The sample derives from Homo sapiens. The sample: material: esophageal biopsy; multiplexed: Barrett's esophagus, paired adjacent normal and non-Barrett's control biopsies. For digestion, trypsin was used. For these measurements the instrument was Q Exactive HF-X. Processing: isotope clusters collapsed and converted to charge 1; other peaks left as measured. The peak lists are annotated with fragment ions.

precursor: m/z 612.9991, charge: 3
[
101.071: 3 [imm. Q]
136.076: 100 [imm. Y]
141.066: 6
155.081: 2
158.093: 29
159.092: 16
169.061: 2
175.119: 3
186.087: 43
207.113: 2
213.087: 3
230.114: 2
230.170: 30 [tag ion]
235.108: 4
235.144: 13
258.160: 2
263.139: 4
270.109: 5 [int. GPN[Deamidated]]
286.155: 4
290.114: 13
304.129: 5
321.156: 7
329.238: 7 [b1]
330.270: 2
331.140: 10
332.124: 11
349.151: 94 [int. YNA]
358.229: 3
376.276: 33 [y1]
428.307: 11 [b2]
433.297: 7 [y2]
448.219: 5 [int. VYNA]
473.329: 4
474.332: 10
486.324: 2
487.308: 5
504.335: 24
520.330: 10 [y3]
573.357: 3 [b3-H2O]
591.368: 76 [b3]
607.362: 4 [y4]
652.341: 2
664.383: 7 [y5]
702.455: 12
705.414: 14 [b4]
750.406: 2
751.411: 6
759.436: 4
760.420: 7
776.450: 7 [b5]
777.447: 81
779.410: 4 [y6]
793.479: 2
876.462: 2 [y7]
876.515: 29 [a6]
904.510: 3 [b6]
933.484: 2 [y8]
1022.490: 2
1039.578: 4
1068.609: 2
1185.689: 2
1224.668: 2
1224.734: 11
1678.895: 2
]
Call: [TMT6plex]-VVYNAQGPN[Deamidated]GSSGK[TMT6plex], 99%
Modifications: a TMT 6/10/11-plex tag on the N-terminus, deamidation on N9 and a TMT 6/10/11-plex tag on K14; Chemical formula: C74[13C]8H131N19[15N]2O26; Theoretical neutral mass: 1835.9783 Da; Error: -1.6 ppm; Explained intensity: 55%; Protein: Ras-related protein Rab-27B (RAB27B, O00194); Position in protein: 51-64; Taxon: Homo sapiens; Order taken from the database: none